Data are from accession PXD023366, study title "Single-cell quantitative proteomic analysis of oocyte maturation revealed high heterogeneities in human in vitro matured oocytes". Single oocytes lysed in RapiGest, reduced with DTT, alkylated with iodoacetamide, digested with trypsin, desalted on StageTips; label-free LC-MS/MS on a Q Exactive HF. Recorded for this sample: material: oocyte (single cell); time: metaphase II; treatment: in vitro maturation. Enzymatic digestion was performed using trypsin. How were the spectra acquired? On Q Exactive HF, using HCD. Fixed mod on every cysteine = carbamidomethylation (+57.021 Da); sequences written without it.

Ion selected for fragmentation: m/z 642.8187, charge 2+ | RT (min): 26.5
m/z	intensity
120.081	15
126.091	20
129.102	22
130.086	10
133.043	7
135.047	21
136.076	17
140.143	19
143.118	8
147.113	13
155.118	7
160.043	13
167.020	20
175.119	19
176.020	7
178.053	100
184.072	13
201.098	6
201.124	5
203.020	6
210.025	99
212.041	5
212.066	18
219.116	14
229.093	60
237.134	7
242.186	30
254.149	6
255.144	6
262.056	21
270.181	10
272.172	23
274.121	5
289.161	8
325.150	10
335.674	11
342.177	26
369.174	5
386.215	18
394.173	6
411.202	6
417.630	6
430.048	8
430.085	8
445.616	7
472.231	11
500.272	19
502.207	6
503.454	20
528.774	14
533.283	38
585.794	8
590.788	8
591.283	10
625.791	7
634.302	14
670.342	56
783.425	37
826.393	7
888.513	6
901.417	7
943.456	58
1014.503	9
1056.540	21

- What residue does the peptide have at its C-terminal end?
  Arginine (R).

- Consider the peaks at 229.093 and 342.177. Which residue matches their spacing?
  gap=113.084; residue=leucine or isoleucine (L/I); residue mass=113.084

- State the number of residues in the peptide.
  10 residues long.

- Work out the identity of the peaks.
  175.12 (y1) | 272.17 (y2) | 386.22 (y3) | 533.28 (y4) | 670.34 (y5) | 335.67 (y5^2) | 783.43 (y6) | 943.46 (y7) | 472.23 (y7^2) | 1056.54 (y8) | 528.77 (y8^2) | 585.79 (y9^2) | 229.09 (b2) | 342.18 (b3) | 502.21 (b4) | 255.14 (y2-NH3) | 212.07 (b2-NH3) | 325.15 (b3-NH3) | 201.10 (a2) | 634.30 (prec-NH3^2) | 274.12 (internal LC) | 120.08 (Imm-F) | 133.04 (Imm-C(cam))

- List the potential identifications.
  NNLCLHFNPR, 99%